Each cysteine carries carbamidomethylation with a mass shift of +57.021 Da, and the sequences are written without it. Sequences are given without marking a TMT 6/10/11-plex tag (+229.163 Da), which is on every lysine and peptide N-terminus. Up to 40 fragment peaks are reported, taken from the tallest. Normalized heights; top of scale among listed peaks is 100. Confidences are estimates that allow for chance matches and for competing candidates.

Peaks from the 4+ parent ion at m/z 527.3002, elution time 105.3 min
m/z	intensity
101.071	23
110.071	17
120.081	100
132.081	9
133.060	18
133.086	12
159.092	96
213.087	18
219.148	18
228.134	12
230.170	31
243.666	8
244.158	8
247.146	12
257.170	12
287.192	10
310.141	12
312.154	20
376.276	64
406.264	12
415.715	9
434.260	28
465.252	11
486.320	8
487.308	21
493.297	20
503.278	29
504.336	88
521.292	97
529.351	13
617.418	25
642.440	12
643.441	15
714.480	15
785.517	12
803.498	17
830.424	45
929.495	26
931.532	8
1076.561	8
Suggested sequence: GFSPPDVFVQWLQK
Chance of being right: 99%
Formula: C96[13C]8H154N20[15N]2O24; Theoretical neutral mass: 2105.1715 Da; Matched intensity: 83%; Observed mass: 2105.172 Da; Order not shown by the fragments: P4-D6, V9-Q10
Labelled peaks:
376.276,y1+
504.336,y2+
617.418,y3+
803.498,y4+
287.192,b1+
434.260,b2+
521.292,b3+
830.424,b6+
929.495,b7+
1076.561,b8+
486.320,y2-H2O+
487.308,y2-NH3+
244.158,y2-NH3++
503.278,b3-H2O+
406.264,a2+
493.297,a3+
213.087,internal PD
219.148,internal VF-CO
228.134,internal VQ
247.146,internal VF
310.141,internal PPD
312.154,internal PDV
101.071,immonium Q
120.081,immonium F
159.092,immonium W
230.170,tag ion

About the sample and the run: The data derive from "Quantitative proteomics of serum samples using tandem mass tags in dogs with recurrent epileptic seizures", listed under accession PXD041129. This one is from Canis lupus. Conditions of this sample: material: serum. enzyme=trypsin. MS used: Q Exactive.